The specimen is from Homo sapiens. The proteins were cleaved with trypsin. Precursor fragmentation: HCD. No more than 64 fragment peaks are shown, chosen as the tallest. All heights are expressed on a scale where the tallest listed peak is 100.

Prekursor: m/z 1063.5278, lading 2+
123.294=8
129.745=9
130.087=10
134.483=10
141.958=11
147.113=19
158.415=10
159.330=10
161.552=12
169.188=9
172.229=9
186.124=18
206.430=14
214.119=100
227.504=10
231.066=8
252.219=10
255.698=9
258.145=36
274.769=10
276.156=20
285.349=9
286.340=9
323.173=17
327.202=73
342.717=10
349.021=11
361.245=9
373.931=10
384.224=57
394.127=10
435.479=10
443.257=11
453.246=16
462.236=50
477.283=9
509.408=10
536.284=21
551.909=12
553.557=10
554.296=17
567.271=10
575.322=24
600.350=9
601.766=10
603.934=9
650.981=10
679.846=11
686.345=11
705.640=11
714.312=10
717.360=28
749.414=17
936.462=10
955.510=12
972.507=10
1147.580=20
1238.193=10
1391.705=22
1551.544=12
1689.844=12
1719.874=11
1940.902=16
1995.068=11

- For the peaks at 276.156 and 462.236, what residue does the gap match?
  Peak-to-peak difference 186.080; matches tryptophan (W), residue mass 186.079.

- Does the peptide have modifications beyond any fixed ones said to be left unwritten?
  Yes. Modification entry: carbamylation on the N-terminus.

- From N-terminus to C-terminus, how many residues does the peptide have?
  18 residues long.

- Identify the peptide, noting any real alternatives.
  [Carbamyl]-AVIGSTYMLTQDEVLWEK
Conf.: 99%
Other possibilities: nothing close

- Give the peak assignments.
  147.113 y1; 276.156 y2; 462.236 y3; 575.322 y4; 1391.705 y11; 214.119 b2; 327.202 b3; 384.224 b4; 130.087 y1-NH3; 258.145 y2-H2O; 453.246 b5-H2O; 554.296 b6-H2O; 717.360 b7-H2O; 186.124 a2